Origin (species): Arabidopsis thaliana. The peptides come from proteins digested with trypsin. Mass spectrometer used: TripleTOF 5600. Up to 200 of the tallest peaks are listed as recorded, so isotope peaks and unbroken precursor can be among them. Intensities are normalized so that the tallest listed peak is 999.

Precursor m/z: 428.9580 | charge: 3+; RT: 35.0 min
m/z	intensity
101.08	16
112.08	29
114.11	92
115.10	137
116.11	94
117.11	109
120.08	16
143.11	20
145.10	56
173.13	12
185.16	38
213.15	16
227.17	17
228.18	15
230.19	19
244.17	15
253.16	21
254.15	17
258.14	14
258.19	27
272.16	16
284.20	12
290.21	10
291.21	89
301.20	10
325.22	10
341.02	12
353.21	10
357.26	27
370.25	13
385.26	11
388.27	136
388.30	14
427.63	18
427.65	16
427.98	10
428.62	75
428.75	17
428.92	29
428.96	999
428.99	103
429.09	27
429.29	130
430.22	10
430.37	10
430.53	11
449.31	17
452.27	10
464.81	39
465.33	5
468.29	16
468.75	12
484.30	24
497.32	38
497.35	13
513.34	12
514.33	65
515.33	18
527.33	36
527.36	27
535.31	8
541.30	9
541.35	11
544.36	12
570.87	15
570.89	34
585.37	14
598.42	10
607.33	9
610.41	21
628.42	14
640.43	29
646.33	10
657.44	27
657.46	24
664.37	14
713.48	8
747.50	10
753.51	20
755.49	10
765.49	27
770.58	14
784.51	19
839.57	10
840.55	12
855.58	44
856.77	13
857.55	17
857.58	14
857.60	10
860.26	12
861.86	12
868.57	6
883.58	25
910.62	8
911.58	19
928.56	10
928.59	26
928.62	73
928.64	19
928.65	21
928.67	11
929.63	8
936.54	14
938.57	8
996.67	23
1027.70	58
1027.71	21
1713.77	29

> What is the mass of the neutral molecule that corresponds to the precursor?
1283.852 Da. Working: subtract the proton mass 1.00728 from the m/z, then multiply by 3.

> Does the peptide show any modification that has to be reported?
Yes, as follows: an iTRAQ 4-plex tag on the N-terminus and an iTRAQ 4-plex tag on K9.

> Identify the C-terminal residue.
K, lysine.

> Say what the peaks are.
m/z 428.96: prec+++
m/z 115.10: reporter ion
m/z 388.27: y2
m/z 429.29: prec+++ isotope
m/z 117.11: reporter ion
m/z 116.11: reporter ion
m/z 114.11: reporter ion
m/z 291.21: y1
m/z 928.62: y7
m/z 514.33: y8++
m/z 464.81: y7++
m/z 497.32: b4-H2O
m/z 527.33: y3-NH3
m/z 640.43: y4-NH3
m/z 357.26: b2
m/z 657.46: y4
m/z 610.41: b5-H2O
m/z 753.51: y5-NH3
m/z 230.19: a1
m/z 911.58: y7-NH3
m/z 449.31: b7++
m/z 628.42: b5
m/z 857.58: y6
m/z 544.36: y3
m/z 840.55: y6-NH3
m/z 839.57: y6-H2O

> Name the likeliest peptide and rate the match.
[iTRAQ4plex]-LVASIIRPK[iTRAQ4plex]
Confidence: firm, 99%

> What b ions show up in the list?
b2, b5 and b7.

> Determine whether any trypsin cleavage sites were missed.
No site was missed.

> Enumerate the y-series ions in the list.
y1, y2, y3, y4, y6, y7 and y8.

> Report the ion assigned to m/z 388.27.
Ion: y2. m/z: 388.27. Corresponds to the last 2 residues (PK), charge 1+.